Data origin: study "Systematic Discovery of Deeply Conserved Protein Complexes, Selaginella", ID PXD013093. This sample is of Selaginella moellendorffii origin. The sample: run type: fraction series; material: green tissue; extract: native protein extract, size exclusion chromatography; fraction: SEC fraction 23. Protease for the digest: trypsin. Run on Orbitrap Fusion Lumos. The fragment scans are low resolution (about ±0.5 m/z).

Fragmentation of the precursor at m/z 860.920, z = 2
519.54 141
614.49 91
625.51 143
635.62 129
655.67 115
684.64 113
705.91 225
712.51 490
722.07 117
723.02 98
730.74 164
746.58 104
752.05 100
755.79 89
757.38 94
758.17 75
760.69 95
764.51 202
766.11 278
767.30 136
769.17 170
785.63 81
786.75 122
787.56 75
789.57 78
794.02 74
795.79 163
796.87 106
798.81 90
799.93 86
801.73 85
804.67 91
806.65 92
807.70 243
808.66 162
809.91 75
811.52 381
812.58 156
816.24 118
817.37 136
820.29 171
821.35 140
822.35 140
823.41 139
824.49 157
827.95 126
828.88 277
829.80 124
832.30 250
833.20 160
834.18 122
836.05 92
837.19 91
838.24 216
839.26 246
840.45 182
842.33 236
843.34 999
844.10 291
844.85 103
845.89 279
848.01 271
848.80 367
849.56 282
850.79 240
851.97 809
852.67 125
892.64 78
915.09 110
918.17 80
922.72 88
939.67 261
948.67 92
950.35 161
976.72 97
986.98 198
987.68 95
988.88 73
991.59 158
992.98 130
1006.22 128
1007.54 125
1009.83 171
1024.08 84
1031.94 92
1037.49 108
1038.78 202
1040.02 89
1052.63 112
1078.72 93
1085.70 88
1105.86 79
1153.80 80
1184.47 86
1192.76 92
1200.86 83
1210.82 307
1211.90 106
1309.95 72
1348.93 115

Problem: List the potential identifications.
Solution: FYTVGDVQVSPDHTR (99%)

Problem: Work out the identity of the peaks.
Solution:
y5	625.51
y6	712.51
y7	811.52
y8	939.67
y9	1038.78
y10	1153.80
y11	1210.82
y12	1309.95
b7-18	764.51
b8-18	892.64
b9-18	991.59
b10-18	1078.72
prec-18(2+)	851.97
y7 iso1	812.58
y11 iso1	1211.90

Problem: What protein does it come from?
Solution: Prolyl endopeptidase (SELMODRAFT_173264, D8RPY0), residues 131 to 145.

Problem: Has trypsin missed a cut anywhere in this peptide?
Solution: No site was missed.